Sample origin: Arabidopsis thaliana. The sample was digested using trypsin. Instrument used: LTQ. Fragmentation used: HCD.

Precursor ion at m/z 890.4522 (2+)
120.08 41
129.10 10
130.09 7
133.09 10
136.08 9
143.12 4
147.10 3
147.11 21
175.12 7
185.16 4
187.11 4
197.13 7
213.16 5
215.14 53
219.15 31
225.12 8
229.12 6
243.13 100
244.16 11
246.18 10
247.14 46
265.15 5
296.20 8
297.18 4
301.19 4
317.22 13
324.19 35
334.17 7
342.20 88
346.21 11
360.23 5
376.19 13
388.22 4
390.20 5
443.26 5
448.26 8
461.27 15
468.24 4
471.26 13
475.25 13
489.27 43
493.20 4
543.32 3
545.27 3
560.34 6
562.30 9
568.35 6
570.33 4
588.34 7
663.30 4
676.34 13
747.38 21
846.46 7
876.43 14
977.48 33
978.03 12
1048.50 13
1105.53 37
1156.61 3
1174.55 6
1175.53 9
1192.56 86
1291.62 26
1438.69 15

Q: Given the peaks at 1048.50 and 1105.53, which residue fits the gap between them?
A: The distance between the peaks is 57.03, which fits the residue mass of glycine (G), 57.02.

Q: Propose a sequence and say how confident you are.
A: {"EIVFVSGATEANNMAVK": "99%"}

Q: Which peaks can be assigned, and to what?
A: immonium F at 120.08, y1-18 at 129.10, y1-17 at 130.09, y1 at 147.11, int IV-28 at 185.16, int VS at 187.11, int IV at 213.16, a2 at 215.14, int VF-28 at 219.15, b2-18 at 225.12, b2 at 243.13, y2 at 246.18, int VF at 247.14, y3 at 317.22, b3-18 at 324.19, int FVS at 334.17, b3 at 342.20, int VFV at 346.21, int IVF at 360.23, y4 at 448.26, a4 at 461.27, b4-18 at 471.26, b4 at 489.27, y5-17 at 545.27, a5 at 560.34, y5 at 562.30, b5-18 at 570.33, b5 at 588.34, y6 at 676.34, y7 at 747.38, y8 at 876.43, y10 at 1048.50, y11 at 1105.53, y12-18 at 1174.55, y12-17 at 1175.53, y12 at 1192.56, y13 at 1291.62, y14 at 1438.69

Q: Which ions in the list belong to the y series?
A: y1, y2, y3, y4, y5, y6, y7, y8, y10, y11, y12, y13 and y14.

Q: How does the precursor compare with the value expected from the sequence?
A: Since the calculated m/z is 890.4509, the error works out to +1.4 ppm.

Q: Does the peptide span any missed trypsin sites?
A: None.

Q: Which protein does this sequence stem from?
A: Cysteine desulfurase, mitochondrial (NIFS1, O49543), residues 116 to 132; it is shared, with other genes numbering 1.